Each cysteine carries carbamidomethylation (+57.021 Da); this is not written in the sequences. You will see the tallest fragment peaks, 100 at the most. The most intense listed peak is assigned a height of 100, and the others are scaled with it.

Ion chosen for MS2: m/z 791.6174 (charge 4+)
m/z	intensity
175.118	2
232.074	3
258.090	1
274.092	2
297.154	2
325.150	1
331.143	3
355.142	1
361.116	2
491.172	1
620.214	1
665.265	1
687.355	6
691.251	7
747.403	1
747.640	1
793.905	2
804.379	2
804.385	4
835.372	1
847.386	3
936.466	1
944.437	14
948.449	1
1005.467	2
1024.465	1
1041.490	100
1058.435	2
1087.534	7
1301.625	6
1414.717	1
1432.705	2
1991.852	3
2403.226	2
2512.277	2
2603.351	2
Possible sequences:
1) CAVCEAPAQAVAVHSQDQSIPPCPQTWR, 90%
Modified residues: only the fixed ones
Matched intensity: 78%
Backbone bonds with an ion: 11 of 27
Species: Homo sapiens
Observed mass: 3162.440 Da
What each peak is: 175.118 y1; 232.074 b2; 258.090 internal PC; 297.154 internal PAQ; 331.143 b3; 355.142 internal PPC; 361.116 internal CEA; 491.172 b4; 620.214 b5; 687.355 y5; 691.251 b6; 847.386 y6; 944.437 y7; 1024.465 y8-NH3; 1041.490 y8; 1058.435 b10; 1991.852 b19-H2O

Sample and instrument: In terms of species, the sample is from Homo sapiens. Sample details: material: kidney glomeruli (laser-microdissected, FFPE biopsy); clinical group: membranous nephropathy. The digestion used trypsin. Spectra were acquired on Q Exactive.